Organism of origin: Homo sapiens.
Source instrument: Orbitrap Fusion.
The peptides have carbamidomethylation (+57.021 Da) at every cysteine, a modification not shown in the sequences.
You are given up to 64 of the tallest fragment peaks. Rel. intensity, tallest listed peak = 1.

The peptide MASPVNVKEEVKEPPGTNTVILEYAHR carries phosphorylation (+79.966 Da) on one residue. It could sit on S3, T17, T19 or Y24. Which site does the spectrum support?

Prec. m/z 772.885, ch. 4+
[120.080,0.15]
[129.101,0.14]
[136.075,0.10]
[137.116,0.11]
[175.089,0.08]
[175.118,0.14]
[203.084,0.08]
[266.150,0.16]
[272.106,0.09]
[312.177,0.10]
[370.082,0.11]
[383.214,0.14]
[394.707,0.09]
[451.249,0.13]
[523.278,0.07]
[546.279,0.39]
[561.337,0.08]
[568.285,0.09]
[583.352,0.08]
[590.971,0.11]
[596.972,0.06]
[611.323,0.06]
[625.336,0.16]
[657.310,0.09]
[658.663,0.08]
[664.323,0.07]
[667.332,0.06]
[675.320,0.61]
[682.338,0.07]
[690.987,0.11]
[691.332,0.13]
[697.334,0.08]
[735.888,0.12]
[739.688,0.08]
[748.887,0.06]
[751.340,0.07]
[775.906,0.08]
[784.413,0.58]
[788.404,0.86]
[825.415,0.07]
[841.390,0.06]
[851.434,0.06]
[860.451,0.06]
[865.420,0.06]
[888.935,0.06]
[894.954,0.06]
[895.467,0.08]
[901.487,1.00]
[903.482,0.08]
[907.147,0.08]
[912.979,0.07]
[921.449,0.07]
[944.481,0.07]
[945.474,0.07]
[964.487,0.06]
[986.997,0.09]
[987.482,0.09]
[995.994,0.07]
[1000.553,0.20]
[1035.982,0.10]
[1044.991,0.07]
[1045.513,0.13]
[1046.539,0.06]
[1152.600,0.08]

It is on S3, making the peptide MAS[+79.9663]PVNVKEEVKEPPGTNTVILEYAHR. What is seen for b3 at 370.082, y13^2+ at 735.888 and y14^2+ at 784.413 fits S3 and does not fit T17. S3 accounts for b3 at 370.082, y13^2+ at 735.888 and y14^2+ at 784.413, which T19 cannot do. Modification at S3 explains y5 at 675.320, y14^2+ at 784.413 and y6 at 788.404; modification at Y24 does not.

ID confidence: secure
Annotation: 175.118 is y1, 312.177 is y2, 383.214 is y3, 546.279 is y4, 675.320 is y5, 788.404 is y6, 394.707 is y6^2+, 901.487 is y7, 451.249 is y7^2+, 1000.553 is y8, 735.888 is y13^2+, 784.413 is y14^2+, 523.278 is y14^3+, 912.979 is y16^2+, 907.147 is y24^3+, 203.084 is b2, 370.082 is b3, 1044.991 is b19^2+, 657.310 is y5-18, 775.906 is y14-17^2+, 272.106 is b3-98, 945.474 is b18-98^2+, 995.994 is b19-98^2+, 1035.982 is b19-18^2+, 175.089 is a2, 136.075 is imm(Y)